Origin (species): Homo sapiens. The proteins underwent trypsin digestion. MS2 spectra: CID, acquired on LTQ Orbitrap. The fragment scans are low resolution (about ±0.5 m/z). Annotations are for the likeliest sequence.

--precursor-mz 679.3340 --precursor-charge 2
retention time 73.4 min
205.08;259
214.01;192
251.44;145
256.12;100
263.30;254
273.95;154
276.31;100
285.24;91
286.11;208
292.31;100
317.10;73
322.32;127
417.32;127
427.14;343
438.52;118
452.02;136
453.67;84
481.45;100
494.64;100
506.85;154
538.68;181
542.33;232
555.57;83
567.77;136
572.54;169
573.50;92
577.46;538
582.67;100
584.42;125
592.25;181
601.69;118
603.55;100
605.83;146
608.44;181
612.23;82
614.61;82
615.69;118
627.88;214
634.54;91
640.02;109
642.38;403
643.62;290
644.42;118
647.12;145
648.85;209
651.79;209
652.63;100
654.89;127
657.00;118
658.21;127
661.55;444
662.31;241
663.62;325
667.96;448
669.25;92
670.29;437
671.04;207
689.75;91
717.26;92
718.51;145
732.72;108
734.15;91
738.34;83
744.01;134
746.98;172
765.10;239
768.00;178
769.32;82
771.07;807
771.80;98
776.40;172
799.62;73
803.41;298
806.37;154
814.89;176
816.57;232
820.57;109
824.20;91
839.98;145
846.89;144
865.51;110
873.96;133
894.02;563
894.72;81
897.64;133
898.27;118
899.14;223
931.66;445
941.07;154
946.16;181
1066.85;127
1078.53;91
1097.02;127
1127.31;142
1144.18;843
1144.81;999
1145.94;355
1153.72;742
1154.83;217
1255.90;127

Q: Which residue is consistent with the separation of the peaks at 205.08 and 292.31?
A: Here the gap is 87.23, a match for serine (S) with its residue mass of 87.03.

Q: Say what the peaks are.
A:
| m/z | ion |
|---|---|
| 205.08 | y1 +W |
| 292.31 | y2 +S |
| 542.33 | y4 +HI |
| 803.41 | y6 +NF |
| 931.66 | y7 +Q |
| 1144.81 | y9 +NV |
| 214.01 | b2 +NV |
| 427.14 | b4 +NV |
| 669.25 | b6 +QN |
| 816.57 | b7 +F |
| 1153.72 | b10 +HIS |
| 577.46 | b10^2 |
| 799.62 | b7-17 |
| 670.29 | parent-18^2 |
| 1145.94 | y9 13C |
| 1154.83 | b10 13C |

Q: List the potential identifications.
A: NVNVQNFHISW
Confidence: confident, 98%